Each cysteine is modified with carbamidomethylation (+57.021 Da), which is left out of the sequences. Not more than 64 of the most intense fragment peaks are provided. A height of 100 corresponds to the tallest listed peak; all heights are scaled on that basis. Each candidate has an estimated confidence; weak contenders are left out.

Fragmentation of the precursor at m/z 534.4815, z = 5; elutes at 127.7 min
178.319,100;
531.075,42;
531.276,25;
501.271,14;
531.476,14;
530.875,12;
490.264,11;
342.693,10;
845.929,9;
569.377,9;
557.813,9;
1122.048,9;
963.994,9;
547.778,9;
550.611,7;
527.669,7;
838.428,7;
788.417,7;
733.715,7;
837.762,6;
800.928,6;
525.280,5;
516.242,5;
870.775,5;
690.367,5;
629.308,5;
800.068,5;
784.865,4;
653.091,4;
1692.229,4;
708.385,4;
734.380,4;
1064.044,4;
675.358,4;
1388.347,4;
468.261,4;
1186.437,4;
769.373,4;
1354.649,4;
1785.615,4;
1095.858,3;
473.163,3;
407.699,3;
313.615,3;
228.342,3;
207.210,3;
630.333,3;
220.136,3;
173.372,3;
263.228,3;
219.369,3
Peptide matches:
* ELPDEHLKDYTNVIIEEADRLR [probable]
Formula: C116H186N32O40
Theoretical neutral mass: 2667.3504 Da
Error: +7.7 ppm
Explained intensity: 41%
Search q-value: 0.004
Order taken from the database: E1-E5, H6-K8, T11-V13, I15-E16, E17-R20
Ions assigned: {"490.264": "c8(2+)", "501.271": "y8(2+)", "530.875": "precursor-H2O(5+)", "531.075": "precursor-NH3(5+)", "531.276": "precursor-NH3(5+) isotope", "531.476": "precursor-NH3(5+) 2nd isotope", "547.778": "c9(2+)", "557.813": "y9(2+)", "629.308": "c10(2+)", "690.367": "z17(3+)", "788.417": "z13(2+)", "800.068": "c20(3+)", "837.762": "c21(3+)", "845.929": "z14(2+)", "963.994": "c16(2+)"}

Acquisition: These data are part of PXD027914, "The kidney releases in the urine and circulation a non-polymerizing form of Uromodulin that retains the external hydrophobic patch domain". Sample details: organism: Homo sapiens; method: Orbitrap Fusion Lumos, trypsin digest, EThcD. The protein sample was treated with trypsin for digestion. Peptides were fragmented with EThcD.